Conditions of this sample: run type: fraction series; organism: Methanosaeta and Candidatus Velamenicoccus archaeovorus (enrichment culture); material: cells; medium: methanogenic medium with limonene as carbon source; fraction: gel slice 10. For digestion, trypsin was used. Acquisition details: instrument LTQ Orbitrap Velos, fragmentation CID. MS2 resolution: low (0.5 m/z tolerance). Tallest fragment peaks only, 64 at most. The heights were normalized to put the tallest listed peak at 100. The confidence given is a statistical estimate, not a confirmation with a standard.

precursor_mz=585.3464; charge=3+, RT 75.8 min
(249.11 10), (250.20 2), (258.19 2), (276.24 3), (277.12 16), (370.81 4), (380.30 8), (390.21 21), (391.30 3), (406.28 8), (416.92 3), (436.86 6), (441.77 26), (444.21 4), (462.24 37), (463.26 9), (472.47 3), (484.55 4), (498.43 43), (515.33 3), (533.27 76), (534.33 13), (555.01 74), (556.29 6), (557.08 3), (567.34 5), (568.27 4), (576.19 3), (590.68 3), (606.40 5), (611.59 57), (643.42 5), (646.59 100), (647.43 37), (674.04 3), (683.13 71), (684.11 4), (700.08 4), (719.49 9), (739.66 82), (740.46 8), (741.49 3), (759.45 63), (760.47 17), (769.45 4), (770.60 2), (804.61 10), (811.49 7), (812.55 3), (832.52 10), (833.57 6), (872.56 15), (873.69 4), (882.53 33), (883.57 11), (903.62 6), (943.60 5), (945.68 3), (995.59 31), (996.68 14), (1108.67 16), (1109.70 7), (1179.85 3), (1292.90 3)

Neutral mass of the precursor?
Computed: 1753.017 Da. Method: (m/z − 1.00728) × 3.

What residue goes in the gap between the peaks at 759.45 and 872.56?
The spacing comes out at 113.11. That corresponds to leucine or isoleucine (L/I), residue mass 113.08.

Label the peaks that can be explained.
811.49 y7, 406.28 y7++, 882.53 y8, 441.77 y8++, 995.59 y9, 498.43 y9++, 555.01 y10++, 759.45 b7, 872.56 b8, 436.86 b8++, 943.60 b9, 472.47 b9++, 643.42 b12++, 760.47 b7 isotope, 812.55 y7 isotope, 873.69 b8 isotope, 883.57 y8 isotope, 996.68 y9 isotope

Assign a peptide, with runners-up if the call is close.
AILYLANIASRVHLIS
Probability: 99%
Lower-ranked matches: n/a